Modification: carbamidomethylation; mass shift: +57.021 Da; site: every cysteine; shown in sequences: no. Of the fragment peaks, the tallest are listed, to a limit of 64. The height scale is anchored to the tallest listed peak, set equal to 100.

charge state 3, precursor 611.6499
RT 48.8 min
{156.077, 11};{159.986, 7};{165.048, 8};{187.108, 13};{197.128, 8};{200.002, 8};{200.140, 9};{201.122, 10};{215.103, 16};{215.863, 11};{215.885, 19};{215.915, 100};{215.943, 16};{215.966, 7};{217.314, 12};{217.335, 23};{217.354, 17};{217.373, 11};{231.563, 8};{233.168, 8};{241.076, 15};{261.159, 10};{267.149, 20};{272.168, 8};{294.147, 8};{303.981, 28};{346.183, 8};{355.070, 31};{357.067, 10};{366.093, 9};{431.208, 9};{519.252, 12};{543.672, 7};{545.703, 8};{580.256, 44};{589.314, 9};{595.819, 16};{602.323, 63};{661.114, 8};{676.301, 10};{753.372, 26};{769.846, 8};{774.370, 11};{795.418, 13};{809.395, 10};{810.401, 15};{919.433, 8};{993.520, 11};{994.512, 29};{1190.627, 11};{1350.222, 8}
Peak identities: 994.51 y8; 753.37 y13^2+; 595.82 y10^2+; 215.10 b2; 810.40 y6; 187.11 a2; 1190.63 y10; 431.21 y3; 294.15 y2
Putative peptide: VDLSNNPVAIEHIHM(+15.99)K
Certainty: 0.90
PTMs: oxidation on M15
Calculated monoisotopic mass: 1831.9251 Da
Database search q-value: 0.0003
Observed mass: 1831.928 Da
Order not shown by the fragments: V1-D2, S4-N6, P7-V8, A9-I10, E11-I13, M15-K16

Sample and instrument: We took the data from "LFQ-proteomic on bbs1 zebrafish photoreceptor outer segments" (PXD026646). Sample species: Danio rerio. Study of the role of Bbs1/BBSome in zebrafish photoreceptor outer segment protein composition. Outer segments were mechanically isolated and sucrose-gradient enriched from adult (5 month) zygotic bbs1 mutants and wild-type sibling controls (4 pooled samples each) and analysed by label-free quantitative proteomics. Outer segments isolated from dissected retinae, sucrose gradient enrichment, iST kit digestion (trypsin), iRT spike-in; nanoLC C18 (M-Class) on Q Exactive HF-X, DDA top20 HCD, label-free quantification. Experimental condition: material: photoreceptor outer segments (retina); genotype: bbs1 knockout; time: adult, 5 months; extract: sucrose gradient enriched outer segments. The digesting enzyme was trypsin. Frag. method: HCD.